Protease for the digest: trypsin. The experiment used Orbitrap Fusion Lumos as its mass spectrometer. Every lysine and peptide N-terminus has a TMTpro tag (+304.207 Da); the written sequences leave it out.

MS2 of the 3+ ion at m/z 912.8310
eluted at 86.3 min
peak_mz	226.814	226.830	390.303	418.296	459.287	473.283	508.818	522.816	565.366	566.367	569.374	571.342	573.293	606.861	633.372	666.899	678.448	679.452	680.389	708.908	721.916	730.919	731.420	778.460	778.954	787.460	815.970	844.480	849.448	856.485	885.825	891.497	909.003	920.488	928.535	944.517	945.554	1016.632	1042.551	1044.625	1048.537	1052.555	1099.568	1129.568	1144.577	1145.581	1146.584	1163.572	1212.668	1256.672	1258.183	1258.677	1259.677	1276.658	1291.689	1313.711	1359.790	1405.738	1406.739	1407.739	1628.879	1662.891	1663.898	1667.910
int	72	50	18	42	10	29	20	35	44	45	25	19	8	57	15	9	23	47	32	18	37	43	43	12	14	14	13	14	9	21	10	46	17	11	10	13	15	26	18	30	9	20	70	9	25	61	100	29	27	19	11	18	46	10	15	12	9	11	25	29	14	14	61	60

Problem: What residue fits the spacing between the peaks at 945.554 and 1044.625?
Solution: gap=99.071; residue=valine (V); residue mass=99.068

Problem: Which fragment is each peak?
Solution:
m/z 633.372: y5
m/z 849.448: y7
m/z 920.488: y8
m/z 1163.572: y11
m/z 1276.658: y12
m/z 418.296: b1
m/z 945.554: b5
m/z 473.283: b5(2+)
m/z 1044.625: b6
m/z 522.816: b6(2+)
m/z 571.342: b7(2+)
m/z 606.861: b8(2+)
m/z 1359.790: b9
m/z 680.389: b9(2+)
m/z 730.919: b10(2+)
m/z 787.460: b11(2+)
m/z 815.970: b12(2+)
m/z 844.480: b13(2+)
m/z 909.003: b14(2+)
m/z 944.517: b15(2+)
m/z 1052.555: b17(2+)
m/z 569.374: y5-64
m/z 856.485: y8-64
m/z 1042.551: y10-64
m/z 1099.568: y11-64
m/z 928.535: b5-17
m/z 721.916: b10-18(2+)
m/z 778.460: b11-18(2+)
m/z 778.954: b11-17(2+)
m/z 390.303: a1
m/z 1016.632: a6
m/z 891.497: prec-64(3+)
m/z 731.420: b10(2+) isotope

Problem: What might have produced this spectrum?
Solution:
1. LRGWQVPAFTLGGEATDIVVM[Oxidation]R, probability 0.99

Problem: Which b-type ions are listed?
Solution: b1, b5, b6, b7, b8, b9, b10, b11, b12, b13, b14, b15 and b17.

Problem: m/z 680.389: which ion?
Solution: The ion b9(2+) gives the peak at m/z 680.389; it corresponds to the first 9 residues (LRGWQVPAF), charge 2+.